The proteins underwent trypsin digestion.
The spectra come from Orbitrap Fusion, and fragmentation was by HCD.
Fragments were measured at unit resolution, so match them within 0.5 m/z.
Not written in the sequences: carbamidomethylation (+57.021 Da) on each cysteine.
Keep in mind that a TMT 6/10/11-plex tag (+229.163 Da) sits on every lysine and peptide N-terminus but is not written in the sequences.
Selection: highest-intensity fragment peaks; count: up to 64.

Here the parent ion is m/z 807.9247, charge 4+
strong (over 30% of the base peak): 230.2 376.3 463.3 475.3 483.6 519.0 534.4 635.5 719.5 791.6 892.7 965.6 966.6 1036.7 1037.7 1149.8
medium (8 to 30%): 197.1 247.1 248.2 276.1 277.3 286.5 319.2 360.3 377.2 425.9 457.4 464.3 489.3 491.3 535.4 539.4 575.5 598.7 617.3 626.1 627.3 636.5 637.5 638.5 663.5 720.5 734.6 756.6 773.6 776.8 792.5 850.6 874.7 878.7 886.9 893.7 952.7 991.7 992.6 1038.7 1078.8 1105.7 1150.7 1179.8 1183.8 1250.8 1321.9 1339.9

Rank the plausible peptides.
GTSPFMDALTANGTTNIQTSVTGVTASK
Estimated confidence: confident, 99%
Alternative assignments: nothing close

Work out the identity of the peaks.
635.5 -> y4, 719.5 -> b5, 463.3 -> y2, 1036.7 -> b8, 534.4 -> y3, 965.6 -> b7, 892.7 -> y7, 376.3 -> y1, 791.6 -> y6, 519.0 -> b8^2, 475.3 -> b3, 483.6 -> b7^2, 1149.8 -> b9, 966.6 -> b7+i, 1037.7 -> b8+i, 636.5 -> y4+i, 720.5 -> b5+i, 893.7 -> y7+i, 464.3 -> y2+i, 734.6 -> y5, 850.6 -> b6, 1078.8 -> y9, 792.5 -> y6+i, 991.7 -> y8, 457.4 -> b3-18, 360.3 -> a2 or b5^2, 377.2 -> y1+i, 1150.7 -> b9+i, 535.4 -> y3+i, 1179.8 -> y10, 874.7 -> y7-18, 992.6 -> y8+i, 1250.8 -> b10, 952.7 -> b17-18^2, 1321.9 -> b11, 773.6 -> y6-18

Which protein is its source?
Chromodomain Y-like protein (CDYL, Q9Y232), residues 285 to 312.